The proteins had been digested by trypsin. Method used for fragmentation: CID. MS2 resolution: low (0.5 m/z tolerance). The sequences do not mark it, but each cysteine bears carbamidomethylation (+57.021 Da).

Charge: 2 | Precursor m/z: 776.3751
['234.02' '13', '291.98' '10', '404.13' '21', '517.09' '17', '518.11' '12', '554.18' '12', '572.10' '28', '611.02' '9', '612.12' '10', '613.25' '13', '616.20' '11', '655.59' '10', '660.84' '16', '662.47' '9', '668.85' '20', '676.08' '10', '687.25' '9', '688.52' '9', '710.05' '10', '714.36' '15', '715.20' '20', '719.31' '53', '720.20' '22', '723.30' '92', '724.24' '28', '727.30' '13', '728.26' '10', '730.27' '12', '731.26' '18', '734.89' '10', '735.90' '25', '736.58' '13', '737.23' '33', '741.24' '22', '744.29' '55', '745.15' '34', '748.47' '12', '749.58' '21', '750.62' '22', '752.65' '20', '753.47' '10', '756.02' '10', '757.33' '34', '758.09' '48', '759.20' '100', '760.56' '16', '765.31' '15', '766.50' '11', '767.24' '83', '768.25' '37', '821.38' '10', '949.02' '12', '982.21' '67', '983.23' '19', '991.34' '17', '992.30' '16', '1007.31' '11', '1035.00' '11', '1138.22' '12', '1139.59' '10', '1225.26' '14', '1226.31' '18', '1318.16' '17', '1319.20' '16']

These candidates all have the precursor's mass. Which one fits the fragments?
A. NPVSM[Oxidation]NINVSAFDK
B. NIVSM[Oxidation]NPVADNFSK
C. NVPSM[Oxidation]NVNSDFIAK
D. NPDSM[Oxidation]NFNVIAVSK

Answer: D

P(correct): 99%
Peak annotations:
234.02	y2
404.13	y4
517.09	y5
616.20	y6
719.31	y13²⁺
730.27	y7
767.24	prec-H2O²⁺